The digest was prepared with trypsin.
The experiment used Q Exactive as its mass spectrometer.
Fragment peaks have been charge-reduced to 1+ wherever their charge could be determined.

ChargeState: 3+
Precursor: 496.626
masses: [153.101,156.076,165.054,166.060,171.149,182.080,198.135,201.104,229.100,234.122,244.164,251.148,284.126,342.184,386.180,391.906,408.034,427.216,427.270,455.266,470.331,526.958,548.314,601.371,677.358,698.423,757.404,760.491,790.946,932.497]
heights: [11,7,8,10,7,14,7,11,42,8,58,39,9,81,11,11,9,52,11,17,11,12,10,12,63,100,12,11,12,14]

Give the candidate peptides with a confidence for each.
IHPSLEIPMLIPK
Probability correct: 99%

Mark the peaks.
{"244.164": "y2+", "470.331": "y4+", "601.371": "y5+", "698.423": "y6+", "251.148": "b2+", "548.314": "b5+", "677.358": "b6+", "201.104": "int(PM-CO)", "229.100": "int(PM)", "342.184": "int(IPM)", "427.216": "int(PSLE)", "455.266": "int(IPML)"}

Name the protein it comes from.
Phosphoribosyl pyrophosphate synthase-associated protein 2 (PRPSAP2, O60256), residues 237 to 249.

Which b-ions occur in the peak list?
b2, b5 and b6.

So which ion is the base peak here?
m/z 698.423 is y6+: the last 6 residues (PMLIPK), charge 1+.